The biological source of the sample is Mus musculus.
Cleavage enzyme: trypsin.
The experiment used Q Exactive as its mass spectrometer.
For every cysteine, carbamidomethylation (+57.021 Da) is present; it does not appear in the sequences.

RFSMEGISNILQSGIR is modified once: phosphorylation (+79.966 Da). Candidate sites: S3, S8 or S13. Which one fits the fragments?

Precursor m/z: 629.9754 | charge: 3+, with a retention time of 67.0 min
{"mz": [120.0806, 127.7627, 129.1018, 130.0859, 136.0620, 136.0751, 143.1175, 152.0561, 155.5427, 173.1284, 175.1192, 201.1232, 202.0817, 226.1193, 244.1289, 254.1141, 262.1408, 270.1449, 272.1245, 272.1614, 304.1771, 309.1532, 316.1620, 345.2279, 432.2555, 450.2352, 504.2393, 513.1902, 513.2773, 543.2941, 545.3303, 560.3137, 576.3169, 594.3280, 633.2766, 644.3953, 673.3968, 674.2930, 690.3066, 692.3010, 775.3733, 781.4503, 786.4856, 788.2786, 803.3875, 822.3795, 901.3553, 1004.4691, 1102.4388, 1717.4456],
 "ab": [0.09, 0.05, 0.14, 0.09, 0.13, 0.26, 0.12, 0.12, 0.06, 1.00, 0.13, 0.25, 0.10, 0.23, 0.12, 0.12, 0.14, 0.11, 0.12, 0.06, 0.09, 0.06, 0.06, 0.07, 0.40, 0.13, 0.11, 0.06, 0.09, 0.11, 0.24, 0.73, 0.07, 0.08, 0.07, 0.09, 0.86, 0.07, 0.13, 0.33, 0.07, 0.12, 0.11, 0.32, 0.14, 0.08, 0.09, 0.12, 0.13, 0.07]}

The observation of b6 at 788.2786 and b7 at 901.3553 is consistent with S3 and inconsistent with S8. The assignment to S3 agrees with y4 at 432.2555, y5 at 560.3137 and y6 at 673.3968, while the assignment to S13 does not. The modified residue is S3: RFS(+79.97)MEGISNILQSGIR.

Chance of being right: 0.99
Peaks accounted for: internal IS-CO at 173.1284 | y6 at 673.3968 | y5 at 560.3137 | y4 at 432.2555 | b6 at 788.2786 | internal IS at 201.1232 | b7-H3PO4 at 803.3875 | b6-H3PO4 at 690.3066 | y1 at 175.1192 | b9 at 1102.4388 | b9-H3PO4 at 1004.4691 | y7 at 786.4856 | b4-H3PO4 at 504.2393 | y5-NH3 at 543.2941 | internal SN at 202.0817 | imm. F at 120.0806 | b7 at 901.3553 | b2 at 304.1771 | y3 at 345.2279 | b5-H3PO4 at 633.2766